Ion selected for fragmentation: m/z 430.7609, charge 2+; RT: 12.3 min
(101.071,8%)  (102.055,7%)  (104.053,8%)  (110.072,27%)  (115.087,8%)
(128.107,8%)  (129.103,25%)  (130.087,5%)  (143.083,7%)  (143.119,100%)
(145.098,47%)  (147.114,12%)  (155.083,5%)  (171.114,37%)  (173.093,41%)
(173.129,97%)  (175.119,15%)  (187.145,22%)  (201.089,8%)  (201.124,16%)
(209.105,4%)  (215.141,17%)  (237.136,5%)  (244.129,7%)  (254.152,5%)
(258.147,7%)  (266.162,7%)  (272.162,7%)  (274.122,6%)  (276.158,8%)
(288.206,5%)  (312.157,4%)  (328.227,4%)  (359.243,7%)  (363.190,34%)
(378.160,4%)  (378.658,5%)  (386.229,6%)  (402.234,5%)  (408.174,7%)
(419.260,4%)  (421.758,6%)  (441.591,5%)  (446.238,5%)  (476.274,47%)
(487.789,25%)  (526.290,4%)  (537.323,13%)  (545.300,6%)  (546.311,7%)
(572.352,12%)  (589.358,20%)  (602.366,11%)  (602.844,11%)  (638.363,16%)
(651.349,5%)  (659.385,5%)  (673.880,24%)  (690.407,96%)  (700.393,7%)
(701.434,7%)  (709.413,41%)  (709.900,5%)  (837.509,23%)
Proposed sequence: AVTIISEK
Posterior probability: 99%
Mods: none
Calculated monoisotopic mass: 859.5015 Da
Order not fixed by the main ion series: A1-V2
Assignments: 147.114 is y1, 276.158 is y2, 363.190 is y3, 476.274 is y4, 589.358 is y5, 690.407 is y6, 171.114 is b2, 272.162 is b3, 129.103 is y1-H2O, 130.087 is y1-NH3, 258.147 is y2-H2O, 254.152 is b3-H2O, 143.119 is a2, 421.758 is prec-H2O²⁺, 328.227 is TII internal, 102.055 is imm. E
Apparently also in the isolation window: SITAAAMVHKHNVIAR (4+, m/z 430.49): 175.119 is y1, 201.124 is b2, 359.243 is y3, 572.352 is y5, 709.413 is y6, 837.509 is y7

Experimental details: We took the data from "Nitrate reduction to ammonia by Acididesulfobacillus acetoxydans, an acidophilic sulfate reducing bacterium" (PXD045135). organism=Acididesulfobacillus acetoxydans. Conditions of this sample: strain: DSM 29876; material: cells; medium: anoxic basal medium with glycerol and yeast extract; time: mid-exponential phase; treatment: nitrate as electron acceptor (20 mM nitrate). The protein sample was treated with trypsin for digestion. Acquired on Orbitrap Exploris 480 with HCD.